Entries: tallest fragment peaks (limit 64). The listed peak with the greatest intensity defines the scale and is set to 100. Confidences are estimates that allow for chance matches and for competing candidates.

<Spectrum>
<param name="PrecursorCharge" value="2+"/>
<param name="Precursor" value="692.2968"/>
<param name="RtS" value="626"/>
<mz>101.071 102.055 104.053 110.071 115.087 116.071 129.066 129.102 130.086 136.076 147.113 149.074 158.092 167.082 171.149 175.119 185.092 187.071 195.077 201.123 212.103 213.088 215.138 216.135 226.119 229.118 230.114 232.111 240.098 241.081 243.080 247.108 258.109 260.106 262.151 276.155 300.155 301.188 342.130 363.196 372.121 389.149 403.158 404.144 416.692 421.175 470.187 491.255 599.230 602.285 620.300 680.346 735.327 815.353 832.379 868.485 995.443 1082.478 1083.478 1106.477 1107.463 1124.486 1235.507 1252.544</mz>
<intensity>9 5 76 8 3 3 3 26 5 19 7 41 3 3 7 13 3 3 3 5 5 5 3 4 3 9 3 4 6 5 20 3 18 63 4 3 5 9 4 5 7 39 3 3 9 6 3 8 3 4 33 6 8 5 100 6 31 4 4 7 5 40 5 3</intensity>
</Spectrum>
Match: MQEYPDEQTSR, probability 99%
PTMs: none; Chemical formula: C56H86N16O23S; Calculated monoisotopic mass: 1382.5772 Da; Precursor error: +1.3 ppm; Intensity explained: 76%; Neutral mass: 1382.579 Da; Residues whose order the peaks leave open: none
Fragment matches: 101.071 (immonium Q), 102.055 (immonium E), 104.053 (immonium M), 136.076 (immonium Y), 158.092 (y1-17), 175.119 (y1), 185.092 (int PD-28), 212.103 (int QT-18), 213.088 (int PD), 230.114 (int QT), 232.111 (a2), 240.098 (int QE-18), 243.080 (b2-17), 258.109 (int QE), 260.106 (b2), 262.151 (y2), 342.130 (int PDE), 363.196 (y3), 372.121 (b3-17), 389.149 (b3), 403.158 (int QEY-18), 416.692 (y7(2+)), 421.175 (int QEY), 470.187 (int PDEQ), 491.255 (y4), 602.285 (y5-18), 620.300 (y5), 735.327 (y6), 815.353 (y7-17), 832.379 (y7), 995.443 (y8), 1106.477 (y9-18), 1107.463 (y9-17), 1124.486 (y9), 1235.507 (y10-17), 1252.544 (y10)

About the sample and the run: Taxonomy: Homo sapiens. Experimental condition: run type: fraction series; material: post-mortem brain tissue; clinical group: dementia; fraction: ERLIC fraction 11. The method of fragmentation was HCD.